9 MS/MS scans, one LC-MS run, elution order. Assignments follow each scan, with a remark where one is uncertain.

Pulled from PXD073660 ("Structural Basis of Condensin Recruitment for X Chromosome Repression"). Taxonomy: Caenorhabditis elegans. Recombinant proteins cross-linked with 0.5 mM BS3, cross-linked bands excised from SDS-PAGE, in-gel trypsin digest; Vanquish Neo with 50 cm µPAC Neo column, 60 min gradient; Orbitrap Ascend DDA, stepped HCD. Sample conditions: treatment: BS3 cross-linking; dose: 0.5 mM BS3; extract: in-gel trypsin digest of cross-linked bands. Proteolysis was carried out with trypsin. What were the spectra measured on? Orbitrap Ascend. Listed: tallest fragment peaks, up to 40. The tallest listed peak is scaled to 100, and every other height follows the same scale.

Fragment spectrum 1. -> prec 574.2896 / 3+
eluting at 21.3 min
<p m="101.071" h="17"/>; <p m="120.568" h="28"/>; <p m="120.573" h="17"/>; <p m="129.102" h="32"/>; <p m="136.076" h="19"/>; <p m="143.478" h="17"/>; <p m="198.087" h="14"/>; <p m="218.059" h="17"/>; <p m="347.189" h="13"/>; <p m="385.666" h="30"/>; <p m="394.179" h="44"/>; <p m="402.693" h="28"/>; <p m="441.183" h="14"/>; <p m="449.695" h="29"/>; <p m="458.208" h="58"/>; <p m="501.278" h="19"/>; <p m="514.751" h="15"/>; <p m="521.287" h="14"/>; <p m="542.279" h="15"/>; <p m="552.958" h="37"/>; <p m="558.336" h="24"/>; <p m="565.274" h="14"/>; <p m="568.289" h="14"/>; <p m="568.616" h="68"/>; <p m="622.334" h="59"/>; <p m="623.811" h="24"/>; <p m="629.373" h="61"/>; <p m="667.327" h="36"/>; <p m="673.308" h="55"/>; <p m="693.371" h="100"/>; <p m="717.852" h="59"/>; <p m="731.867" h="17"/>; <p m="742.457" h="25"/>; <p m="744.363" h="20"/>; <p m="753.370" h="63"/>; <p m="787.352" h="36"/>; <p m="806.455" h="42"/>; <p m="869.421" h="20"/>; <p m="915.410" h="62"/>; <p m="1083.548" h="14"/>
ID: C(cam)R(me)DLNNQLATAM(ox)RK
Est. probability: 0.35
Other candidates: other (0.65)
Interpreted peaks: 101.071 [Imm-Q], 129.102 [y1-H2O], 347.189 [y6++], 385.666 [b6-NH3++], 394.179 [b6++], 449.695 [b7-NH3++], 458.208 [b7++], 514.751 [b8++], 521.287 [y4], 552.958 [p-CH4SO+++], 558.336 [y5-CH4SO], 568.289 [p-H2O+++], 568.616 [p-NH3+++], 622.334 [y5], 629.373 [y6-CH4SO], 673.308 [b5], 693.371 [y6], 742.457 [y7-CH4SO], 787.352 [b6], 806.455 [y7], 915.410 [b7]

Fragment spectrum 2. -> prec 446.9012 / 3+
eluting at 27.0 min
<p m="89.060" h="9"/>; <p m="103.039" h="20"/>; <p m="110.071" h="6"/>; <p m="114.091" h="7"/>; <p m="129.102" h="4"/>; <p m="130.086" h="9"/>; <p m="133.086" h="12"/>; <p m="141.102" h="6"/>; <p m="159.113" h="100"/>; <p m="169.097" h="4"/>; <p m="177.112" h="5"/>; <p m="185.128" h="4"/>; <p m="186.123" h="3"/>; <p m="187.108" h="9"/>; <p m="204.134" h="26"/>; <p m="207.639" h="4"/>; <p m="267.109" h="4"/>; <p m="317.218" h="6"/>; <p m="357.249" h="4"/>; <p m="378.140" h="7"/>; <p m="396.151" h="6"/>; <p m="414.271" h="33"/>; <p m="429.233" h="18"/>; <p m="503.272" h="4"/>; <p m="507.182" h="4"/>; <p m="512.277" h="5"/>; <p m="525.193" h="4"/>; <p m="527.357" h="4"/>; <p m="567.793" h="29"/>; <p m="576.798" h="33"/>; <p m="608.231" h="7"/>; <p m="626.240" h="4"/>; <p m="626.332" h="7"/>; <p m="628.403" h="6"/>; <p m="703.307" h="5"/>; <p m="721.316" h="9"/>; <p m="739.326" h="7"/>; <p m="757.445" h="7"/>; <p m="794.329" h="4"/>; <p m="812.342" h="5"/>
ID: no peptide assigned

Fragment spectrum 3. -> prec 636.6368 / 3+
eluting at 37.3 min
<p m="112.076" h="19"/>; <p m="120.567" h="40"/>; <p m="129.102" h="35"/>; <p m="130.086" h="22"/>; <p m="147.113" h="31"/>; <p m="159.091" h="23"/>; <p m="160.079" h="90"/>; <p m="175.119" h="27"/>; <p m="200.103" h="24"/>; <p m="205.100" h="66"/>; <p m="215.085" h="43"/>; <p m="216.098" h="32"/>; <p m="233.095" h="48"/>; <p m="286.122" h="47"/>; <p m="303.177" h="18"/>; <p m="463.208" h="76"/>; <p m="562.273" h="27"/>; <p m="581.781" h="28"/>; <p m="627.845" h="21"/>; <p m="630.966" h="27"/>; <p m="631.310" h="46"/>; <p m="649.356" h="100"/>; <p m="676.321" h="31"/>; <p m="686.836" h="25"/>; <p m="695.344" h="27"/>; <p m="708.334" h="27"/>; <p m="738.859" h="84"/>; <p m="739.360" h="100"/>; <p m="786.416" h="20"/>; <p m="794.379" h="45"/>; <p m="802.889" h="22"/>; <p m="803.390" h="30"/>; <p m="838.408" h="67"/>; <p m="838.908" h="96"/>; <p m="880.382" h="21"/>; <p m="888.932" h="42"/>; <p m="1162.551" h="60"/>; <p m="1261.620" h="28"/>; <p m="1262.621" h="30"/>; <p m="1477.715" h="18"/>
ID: MTAQSQVSW(diox)AHPEYIK
Est. probability: 0.85
Other candidates: other (0.15)
Error: +0.1 ppm
Explained intensity: 75%
Organism: Caenorhabditis elegans
Interpreted peaks: 129.102 [y1-H2O], 130.086 [y1-NH3], 147.113 [y1], 159.091 [Imm-W], 200.103 [internal-AQ], 205.100 [a2], 215.085 [b2-H2O], 216.098 [internal-QS], 233.095 [b2], 286.122 [b3-H2O], 581.781 [y9++], 630.966 [p-NH3+++], 631.310 [y10++], 649.356 [y5], 686.836 [y11-NH3++], 695.344 [y11++], 738.859 [y12++], 739.360 [y12++ isotope], 786.416 [y6], 794.379 [y13-NH3++], 802.889 [y13++], 803.390 [y13++ isotope], 838.408 [y14++], 838.908 [y14++ isotope], 888.932 [y15++], 1162.551 [y9], 1261.620 [y10], 1262.621 [y10 isotope]

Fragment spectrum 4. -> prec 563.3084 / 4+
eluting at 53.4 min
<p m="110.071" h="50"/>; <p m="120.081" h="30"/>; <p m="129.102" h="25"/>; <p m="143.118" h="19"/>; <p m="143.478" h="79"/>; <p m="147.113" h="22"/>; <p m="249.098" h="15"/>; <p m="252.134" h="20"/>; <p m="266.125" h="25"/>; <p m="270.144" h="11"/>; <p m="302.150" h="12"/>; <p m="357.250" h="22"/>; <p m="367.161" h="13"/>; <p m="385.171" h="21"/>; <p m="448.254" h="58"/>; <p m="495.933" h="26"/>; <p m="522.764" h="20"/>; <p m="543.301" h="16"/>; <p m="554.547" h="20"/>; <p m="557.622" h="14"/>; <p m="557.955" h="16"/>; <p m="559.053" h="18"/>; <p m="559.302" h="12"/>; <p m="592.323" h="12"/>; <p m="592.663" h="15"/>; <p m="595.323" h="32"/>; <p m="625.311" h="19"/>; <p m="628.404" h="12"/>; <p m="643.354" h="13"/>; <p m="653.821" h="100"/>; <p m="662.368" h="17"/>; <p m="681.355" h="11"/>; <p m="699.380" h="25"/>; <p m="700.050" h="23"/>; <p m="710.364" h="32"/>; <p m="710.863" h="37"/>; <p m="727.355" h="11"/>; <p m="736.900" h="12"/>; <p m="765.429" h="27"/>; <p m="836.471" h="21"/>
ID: HQATAK(fo)LHELKEAGLFPGFK
Est. probability: 0.20
Other candidates: HQAT(fo)AKLHELKEAGLFPGFK (0.15); other (0.65)
These differ only in where the modification sits.
Interpreted peaks, taking the likeliest candidate: 110.071 [Imm-H], 120.081 [Imm-F], 129.102 [y1-H2O], 147.113 [y1], 249.098 [b2-NH3], 266.125 [b2], 302.150 [internal-FPG], 448.254 [y4], 495.933 [b13+++], 522.764 [b9++], 559.053 [p-NH3++++], 559.302 [p-NH3++++ isotope], 595.323 [y5], 643.354 [b11++], 662.368 [y18+++], 736.900 [y13++], 765.429 [y7], 836.471 [y8]

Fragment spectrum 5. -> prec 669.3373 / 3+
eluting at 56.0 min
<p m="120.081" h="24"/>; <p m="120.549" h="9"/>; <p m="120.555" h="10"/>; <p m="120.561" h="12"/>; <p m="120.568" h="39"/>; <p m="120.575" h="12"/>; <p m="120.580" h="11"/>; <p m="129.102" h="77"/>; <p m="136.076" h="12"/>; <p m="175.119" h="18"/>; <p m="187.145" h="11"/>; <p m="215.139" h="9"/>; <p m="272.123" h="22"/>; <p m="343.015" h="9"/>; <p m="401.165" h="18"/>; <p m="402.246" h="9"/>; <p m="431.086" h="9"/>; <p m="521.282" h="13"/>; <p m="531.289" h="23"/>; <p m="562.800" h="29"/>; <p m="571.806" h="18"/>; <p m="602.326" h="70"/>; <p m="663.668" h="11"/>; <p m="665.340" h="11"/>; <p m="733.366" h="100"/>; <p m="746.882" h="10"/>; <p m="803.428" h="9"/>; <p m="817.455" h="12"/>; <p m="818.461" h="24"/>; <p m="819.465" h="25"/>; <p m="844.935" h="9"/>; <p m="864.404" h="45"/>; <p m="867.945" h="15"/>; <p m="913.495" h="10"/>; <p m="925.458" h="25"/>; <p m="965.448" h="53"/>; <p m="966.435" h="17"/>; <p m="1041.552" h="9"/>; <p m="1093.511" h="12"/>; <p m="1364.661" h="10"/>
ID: (cam)-VDELKGTLQTMMAENIR
Est. probability: 0.75
Other candidates: VD(cam)ELKGTLQTMMAENIR (0.05); other (0.20)
These differ only in where the modification sits.
Interpreted peaks, taking the likeliest candidate: 129.102 [a1], 175.119 [y1], 187.145 [internal-TL-CO], 215.139 [internal-TL], 272.123 [b2], 401.165 [b3], 402.246 [y3], 521.282 [b9++], 531.289 [y4], 562.800 [b10-H2O++], 571.806 [b10++], 602.326 [y5], 663.668 [p-NH3+++], 733.366 [y6], 746.882 [y13++], 803.428 [y14++], 864.404 [y7], 867.945 [y15++], 913.495 [b8], 925.458 [y16++], 965.448 [y8], 1041.552 [b9], 1093.511 [y9], 1364.661 [y12]

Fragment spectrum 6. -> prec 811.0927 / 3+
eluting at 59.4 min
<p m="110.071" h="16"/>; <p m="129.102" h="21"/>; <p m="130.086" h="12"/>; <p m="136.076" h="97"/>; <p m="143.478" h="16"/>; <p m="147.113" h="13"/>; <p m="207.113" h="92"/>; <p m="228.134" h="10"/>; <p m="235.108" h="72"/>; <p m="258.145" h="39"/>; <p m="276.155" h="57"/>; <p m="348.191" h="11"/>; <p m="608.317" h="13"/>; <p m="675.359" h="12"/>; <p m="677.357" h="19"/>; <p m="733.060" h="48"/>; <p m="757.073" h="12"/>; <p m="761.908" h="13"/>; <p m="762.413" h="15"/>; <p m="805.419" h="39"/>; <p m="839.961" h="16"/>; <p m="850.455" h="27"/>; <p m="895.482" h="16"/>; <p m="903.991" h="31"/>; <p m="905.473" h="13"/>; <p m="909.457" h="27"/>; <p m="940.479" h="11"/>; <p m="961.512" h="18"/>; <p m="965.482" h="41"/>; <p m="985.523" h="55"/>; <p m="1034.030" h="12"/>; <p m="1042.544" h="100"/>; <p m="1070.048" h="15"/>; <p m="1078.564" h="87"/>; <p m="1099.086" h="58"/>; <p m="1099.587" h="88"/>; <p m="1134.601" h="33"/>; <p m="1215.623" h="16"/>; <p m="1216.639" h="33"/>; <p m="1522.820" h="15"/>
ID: YALNYQRPPLHIDKFDEK(fo)R
Est. probability: 0.55
Other candidates: YALNYQRPPLHIDK(fo)FDEKR (0.35)
These differ only in where the modification sits.
Organism: Caenorhabditis elegans
Interpreted peaks, taking the likeliest candidate: 110.071 [Imm-H], 136.076 [Imm-Y], 207.113 [a2], 228.134 [internal-LN], 235.108 [b2], 348.191 [b3], 608.317 [y9++], 677.357 [b11++], 733.060 [y17+++], 761.908 [y12++], 762.413 [y12++ isotope], 805.419 [p-NH3+++], 839.961 [y13++], 850.455 [y6], 895.482 [y14-NH3++], 903.991 [y14++], 909.457 [b7], 965.482 [y7], 985.523 [y15++], 1034.030 [y16-NH3++], 1042.544 [y16++], 1078.564 [y8], 1099.086 [y17++], 1099.587 [y17++ isotope], 1134.601 [y18++], 1215.623 [y9], 1216.639 [b10], 1522.820 [y12]

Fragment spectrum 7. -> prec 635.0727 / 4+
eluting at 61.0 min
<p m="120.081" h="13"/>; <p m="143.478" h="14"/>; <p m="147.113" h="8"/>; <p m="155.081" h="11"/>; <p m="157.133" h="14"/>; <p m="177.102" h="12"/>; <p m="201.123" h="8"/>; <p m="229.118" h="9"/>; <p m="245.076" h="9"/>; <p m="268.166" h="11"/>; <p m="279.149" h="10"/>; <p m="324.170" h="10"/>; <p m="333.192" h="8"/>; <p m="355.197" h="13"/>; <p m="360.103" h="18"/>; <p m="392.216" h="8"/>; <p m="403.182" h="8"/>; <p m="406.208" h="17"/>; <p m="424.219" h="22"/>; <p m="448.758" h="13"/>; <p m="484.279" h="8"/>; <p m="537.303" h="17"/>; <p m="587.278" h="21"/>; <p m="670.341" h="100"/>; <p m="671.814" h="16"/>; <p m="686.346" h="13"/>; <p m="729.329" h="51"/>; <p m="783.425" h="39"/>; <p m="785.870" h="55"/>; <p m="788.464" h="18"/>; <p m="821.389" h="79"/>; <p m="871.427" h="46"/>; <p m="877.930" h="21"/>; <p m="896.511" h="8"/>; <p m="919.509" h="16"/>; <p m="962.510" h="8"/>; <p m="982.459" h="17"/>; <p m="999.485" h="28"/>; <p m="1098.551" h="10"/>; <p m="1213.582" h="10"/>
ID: (+26)-AGLSSIDLLALDEDVQGQVSESHK
Est. probability: 0.85
Other candidates: other (0.15)
Error: -1.6 ppm
Explained intensity: 81%
Organism: Caenorhabditis elegans
Interpreted peaks: 147.113 [y1], 155.081 [b2], 177.102 [y3-H2O++], 201.123 [internal-LS], 229.118 [internal-ID], 245.076 [internal-DE], 268.166 [b3], 355.197 [b4], 360.103 [internal-DED], 403.182 [internal-SSID], 424.219 [b5-H2O], 537.303 [b6-H2O], 587.278 [y5], 670.341 [b7], 671.814 [y12++], 686.346 [y6], 729.329 [y13++], 783.425 [b8], 785.870 [y14++], 821.389 [y15++], 871.427 [y8], 877.930 [y16++], 896.511 [b9], 982.459 [y9-NH3], 999.485 [y9], 1098.551 [y10], 1213.582 [y11]

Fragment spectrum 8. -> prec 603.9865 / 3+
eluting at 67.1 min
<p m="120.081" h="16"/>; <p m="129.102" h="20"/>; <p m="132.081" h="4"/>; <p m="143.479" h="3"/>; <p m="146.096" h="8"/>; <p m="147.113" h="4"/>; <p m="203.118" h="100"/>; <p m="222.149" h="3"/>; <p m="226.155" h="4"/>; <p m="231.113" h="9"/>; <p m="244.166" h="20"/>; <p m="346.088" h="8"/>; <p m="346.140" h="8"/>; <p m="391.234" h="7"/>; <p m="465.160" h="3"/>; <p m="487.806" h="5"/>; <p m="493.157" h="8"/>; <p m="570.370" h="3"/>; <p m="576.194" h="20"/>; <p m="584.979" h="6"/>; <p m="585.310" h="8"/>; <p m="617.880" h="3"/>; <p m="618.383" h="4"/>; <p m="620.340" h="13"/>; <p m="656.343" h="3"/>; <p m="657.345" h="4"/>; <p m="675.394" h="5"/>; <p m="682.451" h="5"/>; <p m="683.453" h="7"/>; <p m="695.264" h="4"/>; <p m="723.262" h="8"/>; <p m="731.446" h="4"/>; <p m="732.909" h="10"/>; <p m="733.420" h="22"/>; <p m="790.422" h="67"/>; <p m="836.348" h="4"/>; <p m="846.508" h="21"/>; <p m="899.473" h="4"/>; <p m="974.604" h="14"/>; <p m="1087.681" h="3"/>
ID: (+26)-GFDDDFIKLLTQFPK
Est. probability: 0.85
Other candidates: other (0.15)
Error: +1.5 ppm
Explained intensity: 86%
Organism: Caenorhabditis elegans
Interpreted peaks: 120.081 [Imm-F], 129.102 [y1-H2O], 147.113 [y1], 203.118 [a2], 226.155 [y2-H2O], 231.113 [b2], 244.166 [y2], 346.088 [internal-DDD], 346.140 [b3], 391.234 [y3], 487.806 [y8++], 493.157 [internal-FDDD], 576.194 [b5], 617.880 [y10++], 618.383 [y10++ isotope], 620.340 [y5], 675.394 [y11++], 695.264 [a6], 723.262 [b6], 732.909 [y12++], 733.420 [y6], 790.422 [y13++], 836.348 [b7], 846.508 [y7], 974.604 [y8], 1087.681 [y9]

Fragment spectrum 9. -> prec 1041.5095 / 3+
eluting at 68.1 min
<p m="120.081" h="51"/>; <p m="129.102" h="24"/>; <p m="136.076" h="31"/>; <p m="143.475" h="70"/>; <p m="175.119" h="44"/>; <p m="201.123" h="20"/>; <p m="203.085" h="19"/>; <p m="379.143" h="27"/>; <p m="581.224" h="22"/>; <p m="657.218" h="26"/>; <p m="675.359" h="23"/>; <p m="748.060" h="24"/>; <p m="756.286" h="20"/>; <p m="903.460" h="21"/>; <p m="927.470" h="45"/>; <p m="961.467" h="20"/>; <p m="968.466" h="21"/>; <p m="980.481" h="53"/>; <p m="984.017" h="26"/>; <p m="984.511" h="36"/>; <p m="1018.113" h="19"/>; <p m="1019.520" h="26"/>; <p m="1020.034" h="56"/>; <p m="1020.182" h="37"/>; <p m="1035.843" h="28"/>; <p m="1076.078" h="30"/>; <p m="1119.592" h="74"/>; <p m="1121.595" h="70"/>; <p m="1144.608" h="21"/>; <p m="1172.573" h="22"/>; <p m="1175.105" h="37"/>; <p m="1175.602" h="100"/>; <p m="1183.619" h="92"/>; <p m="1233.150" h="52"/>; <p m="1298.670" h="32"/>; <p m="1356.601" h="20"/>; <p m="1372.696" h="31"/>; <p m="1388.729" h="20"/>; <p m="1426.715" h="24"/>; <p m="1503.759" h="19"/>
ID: AFC(cam)M(ox)MVQSLAINVHDLMLQDITHVYR via the M+1 peak
Est. probability: 0.90
Other candidates: AFC(cam)MM(ox)VQSLAINVHDLMLQDITHVYR via the M+1 peak (0.05)
These differ only in where the modification sits.
Explained intensity: 62%
Organism: Caenorhabditis elegans
Interpreted peaks, taking the likeliest candidate: 120.081 [Imm-F], 136.076 [Imm-Y], 175.119 [y1], 201.123 [internal-SL], 379.143 [b3], 657.218 [b5], 675.359 [y5], 756.286 [b6], 903.460 [y7], 927.470 [y15++], 968.466 [y24+++], 984.017 [y16++], 984.511 [y16++ isotope], 1019.520 [y17++], 1076.078 [y18++], 1119.592 [y19++], 1144.608 [y9], 1175.105 [y20-NH3++], 1175.602 [y20-NH3++ isotope], 1183.619 [y20++], 1233.150 [y21++], 1298.670 [y22++], 1388.729 [y11], 1503.759 [y12]